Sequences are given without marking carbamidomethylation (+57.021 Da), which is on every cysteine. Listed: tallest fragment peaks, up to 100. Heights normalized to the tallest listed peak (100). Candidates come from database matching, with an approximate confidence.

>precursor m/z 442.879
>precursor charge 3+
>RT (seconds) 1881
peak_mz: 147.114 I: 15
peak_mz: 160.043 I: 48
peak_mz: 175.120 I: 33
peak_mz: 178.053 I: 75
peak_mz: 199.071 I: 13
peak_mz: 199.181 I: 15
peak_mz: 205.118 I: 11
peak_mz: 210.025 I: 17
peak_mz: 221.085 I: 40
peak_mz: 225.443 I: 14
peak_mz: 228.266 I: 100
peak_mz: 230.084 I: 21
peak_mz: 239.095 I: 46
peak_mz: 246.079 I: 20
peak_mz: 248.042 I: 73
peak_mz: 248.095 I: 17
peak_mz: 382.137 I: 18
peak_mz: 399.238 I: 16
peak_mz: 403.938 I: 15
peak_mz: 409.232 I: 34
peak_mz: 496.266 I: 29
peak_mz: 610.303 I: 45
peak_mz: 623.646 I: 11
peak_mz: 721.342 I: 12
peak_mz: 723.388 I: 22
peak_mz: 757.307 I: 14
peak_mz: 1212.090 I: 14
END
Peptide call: ESNCLINSPHR (99%)
PTMs: only the fixed ones
Formula: C53H87N19O19S
Intensity explained: 24%
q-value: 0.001
Fragment annotation: [(175.12, "y1"), (199.07, "b2-18"), (205.12, "y3^2"), (409.23, "y3"), (496.27, "y4"), (610.30, "y5"), (723.39, "y6")]

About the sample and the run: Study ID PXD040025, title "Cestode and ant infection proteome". Derived from Temnothorax nylanderi. Haemolymph in ammonium bicarbonate, reduced (DTT), alkylated (iodoacetamide), LysC/trypsin digested, C18 StageTip; nanoLC 50 cm C18, 90 min gradient, Orbitrap Exploris 480 Top20 DDA with HCD. Enzyme: trypsin. Spectra were acquired by HCD fragmentation.